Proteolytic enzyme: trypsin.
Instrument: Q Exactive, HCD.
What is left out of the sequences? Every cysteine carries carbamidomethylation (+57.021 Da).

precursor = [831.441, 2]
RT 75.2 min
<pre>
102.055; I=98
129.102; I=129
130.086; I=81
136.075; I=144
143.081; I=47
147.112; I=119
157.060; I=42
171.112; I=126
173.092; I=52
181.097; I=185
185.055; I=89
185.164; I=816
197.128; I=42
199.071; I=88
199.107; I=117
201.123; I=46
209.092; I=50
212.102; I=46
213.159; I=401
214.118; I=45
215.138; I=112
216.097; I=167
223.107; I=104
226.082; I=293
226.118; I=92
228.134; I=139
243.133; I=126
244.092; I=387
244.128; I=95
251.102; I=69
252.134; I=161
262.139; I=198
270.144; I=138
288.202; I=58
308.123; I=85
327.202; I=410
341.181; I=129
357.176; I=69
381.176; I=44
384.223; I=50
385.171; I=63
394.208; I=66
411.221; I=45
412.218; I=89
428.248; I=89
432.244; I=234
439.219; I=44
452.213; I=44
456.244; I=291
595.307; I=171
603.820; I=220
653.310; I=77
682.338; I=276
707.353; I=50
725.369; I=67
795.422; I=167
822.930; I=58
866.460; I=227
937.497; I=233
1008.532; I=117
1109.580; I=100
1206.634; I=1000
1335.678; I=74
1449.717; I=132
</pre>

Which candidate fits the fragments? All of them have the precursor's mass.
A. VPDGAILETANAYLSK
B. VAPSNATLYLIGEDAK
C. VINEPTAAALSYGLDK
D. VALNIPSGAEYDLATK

Best fit: C
Tally of matched b and y ions: 4 for A, 2 for B, 17 for C and 2 for D.

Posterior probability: 99%
Identified fragments: 102.055 immonium E; 129.102 y1-H2O; 130.086 y1-NH3; 136.075 immonium Y; 143.081 internal-AA; 147.112 y1; 171.112 internal-GL; 173.092 internal-TA; 181.097 internal-PT-H2O; 185.164 a2; 199.107 internal-PT; 201.123 internal-LS; 213.159 b2; 214.118 internal-AAA; 216.097 internal-NE-CO; 223.107 internal-SY-CO; 226.082 internal-NE-H2O; 228.134 internal-IN; 244.092 internal-NE; 244.128 y2-H2O; 251.102 internal-SY; 252.134 internal-PTA-H2O; 262.139 y2; 270.144 internal-PTA; 308.123 internal-SYG; 327.202 b3; 341.181 internal-PTAA; 357.176 internal-INE; 412.218 internal-PTAAA; 428.248 a4; 432.244 y4; 439.219 b4-NH3; 456.244 b4; 595.307 y5; 603.820 y12 2+; 682.338 y6; 795.422 y7; 822.930 prec-NH3 2+; 866.460 y8; 937.497 y9; 1008.532 y10; 1109.580 y11; 1206.634 y12; 1335.678 y13; 1449.717 y14